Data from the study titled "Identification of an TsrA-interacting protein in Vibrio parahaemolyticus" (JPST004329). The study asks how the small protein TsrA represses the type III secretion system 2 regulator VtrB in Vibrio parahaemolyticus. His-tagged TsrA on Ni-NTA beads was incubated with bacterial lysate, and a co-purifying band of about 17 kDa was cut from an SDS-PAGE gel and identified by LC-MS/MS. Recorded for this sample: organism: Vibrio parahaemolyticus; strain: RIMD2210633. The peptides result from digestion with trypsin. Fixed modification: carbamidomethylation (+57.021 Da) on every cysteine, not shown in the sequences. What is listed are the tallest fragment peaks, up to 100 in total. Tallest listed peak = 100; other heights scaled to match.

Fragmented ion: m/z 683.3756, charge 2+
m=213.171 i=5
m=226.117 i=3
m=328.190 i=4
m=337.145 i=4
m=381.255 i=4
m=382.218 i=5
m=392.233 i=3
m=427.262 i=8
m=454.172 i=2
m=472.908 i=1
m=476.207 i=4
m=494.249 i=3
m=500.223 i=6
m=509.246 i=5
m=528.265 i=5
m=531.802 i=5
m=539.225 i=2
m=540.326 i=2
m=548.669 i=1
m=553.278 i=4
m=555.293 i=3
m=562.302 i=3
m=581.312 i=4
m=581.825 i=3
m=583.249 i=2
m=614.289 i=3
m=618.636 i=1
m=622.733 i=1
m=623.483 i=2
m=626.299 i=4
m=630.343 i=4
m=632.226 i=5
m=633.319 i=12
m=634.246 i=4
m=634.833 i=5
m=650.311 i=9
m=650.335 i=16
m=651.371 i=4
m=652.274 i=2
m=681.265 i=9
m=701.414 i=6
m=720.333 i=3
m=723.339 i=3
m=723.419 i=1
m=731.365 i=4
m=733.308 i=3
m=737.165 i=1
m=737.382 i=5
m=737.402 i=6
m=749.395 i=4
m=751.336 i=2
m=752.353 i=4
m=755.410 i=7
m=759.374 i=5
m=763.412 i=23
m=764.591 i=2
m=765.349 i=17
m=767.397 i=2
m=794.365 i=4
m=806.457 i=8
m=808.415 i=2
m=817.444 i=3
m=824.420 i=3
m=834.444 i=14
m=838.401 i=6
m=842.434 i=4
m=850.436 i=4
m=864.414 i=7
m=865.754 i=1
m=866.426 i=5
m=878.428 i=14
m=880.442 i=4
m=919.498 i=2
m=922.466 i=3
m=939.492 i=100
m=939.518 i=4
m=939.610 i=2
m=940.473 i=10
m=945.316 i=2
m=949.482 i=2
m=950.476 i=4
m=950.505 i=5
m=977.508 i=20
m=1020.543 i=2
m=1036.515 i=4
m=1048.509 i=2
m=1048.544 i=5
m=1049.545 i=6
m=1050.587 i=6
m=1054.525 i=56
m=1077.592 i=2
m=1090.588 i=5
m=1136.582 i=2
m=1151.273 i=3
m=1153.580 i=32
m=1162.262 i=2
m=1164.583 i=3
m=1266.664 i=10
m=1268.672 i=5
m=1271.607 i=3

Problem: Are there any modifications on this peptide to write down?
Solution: No reportable modification.

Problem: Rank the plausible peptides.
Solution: VLVDPSQSHLLAS (confidence 0.99)

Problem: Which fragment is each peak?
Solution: 939.492 is y9, 1054.525 is y10, 1153.580 is y11, 1266.664 is y12, 427.262 is b4, 755.410 is y7, 737.402 is y7-H2O, 328.190 is LVD internal, 1036.515 is y10-H2O, 842.434 is y8, 922.466 is y9-NH3, 824.420 is y8-H2O, 808.415 is b8-H2O

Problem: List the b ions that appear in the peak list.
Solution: b4.